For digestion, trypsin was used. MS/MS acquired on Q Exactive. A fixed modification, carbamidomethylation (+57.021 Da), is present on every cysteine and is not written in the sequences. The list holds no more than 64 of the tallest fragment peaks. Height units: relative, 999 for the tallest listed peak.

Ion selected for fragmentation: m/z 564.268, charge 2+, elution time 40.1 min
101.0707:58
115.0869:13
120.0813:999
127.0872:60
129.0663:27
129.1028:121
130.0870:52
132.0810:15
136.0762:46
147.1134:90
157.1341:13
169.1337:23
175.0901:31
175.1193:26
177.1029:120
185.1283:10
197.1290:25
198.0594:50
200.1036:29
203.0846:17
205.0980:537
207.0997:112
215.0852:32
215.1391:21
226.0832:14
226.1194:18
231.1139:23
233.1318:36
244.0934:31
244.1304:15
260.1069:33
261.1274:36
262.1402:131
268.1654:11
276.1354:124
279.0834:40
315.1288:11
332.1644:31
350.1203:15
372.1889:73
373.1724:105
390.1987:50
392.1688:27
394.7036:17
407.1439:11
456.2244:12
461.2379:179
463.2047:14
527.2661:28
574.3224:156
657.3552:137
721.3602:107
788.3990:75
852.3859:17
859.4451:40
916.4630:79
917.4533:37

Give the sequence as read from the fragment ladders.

The precursor at m/z 564.268, charge 2+, has a neutral mass of 1126.521 Da.

Starting from water plus a proton (19.018), the y series reads from the C-terminus:
y1 147.1134: +128.0956 = K
y2 262.1402: +115.0268 = D
y3 390.1987: +128.0585 = Q
y4 461.2379: +71.0392 = A
y5 574.3224: +113.0845 = L/I
y6 721.3602: +147.0378 = M(+15.99)
MH+ exceeds the last y ion by 406.17, corresponding to an unread stretch

In the b series, reading runs from the N-terminus and begins at a proton (1.007):
b2 205.0980: +204.0907 = a gap that may be F + G (this step gives no order)
b3 276.1354: +71.0374 = A

Given the precursor mass, the b ion at 276.1354 and the y ion at 721.3602 break bonds that are 131.04 apart: M

From these steps alone: [gap 204.0907]AMM[+15.9949]LAQDK. Any L could be I.

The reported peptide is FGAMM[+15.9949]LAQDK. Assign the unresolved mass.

FG accounts for the 204.0907 gap (calc. 204.090).
Whole peptide: calculated 1126.515 Da, measured 1126.521.

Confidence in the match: 98%
Interpreted peaks:
immonium Q	101.0707
immonium F	120.0813
internal GA	129.0663
y1-H2O+	129.1028
y1-NH3+	130.0870
y1+	147.1134
internal LA-CO	157.1341
internal AM-CO	175.0901
a2+	177.1029
internal LA	185.1283
internal AQ	200.1036
internal AM	203.0846
b2+	205.0980
internal M[+15.9949]L-CO	233.1318
internal QD	244.0934
y2-H2O+	244.1304
internal GAM	260.1069
internal M[+15.9949]L	261.1274
y2+	262.1402
b3+	276.1354
internal MM[+15.9949]	279.0834
internal AQD	315.1288
internal M[+15.9949]LA	332.1644
internal AMM[+15.9949]	350.1203
y3-H2O+	372.1889
y3-NH3+	373.1724
y3+	390.1987
internal MM[+15.9949]L	392.1688
internal GAMM[+15.9949]	407.1439
y4+	461.2379
internal AMM[+15.9949]L	463.2047
y5+	574.3224
y6-CH4SO+	657.3552
y6+	721.3602
y7-CH4SO+	788.3990
y9-CH4SO+	916.4630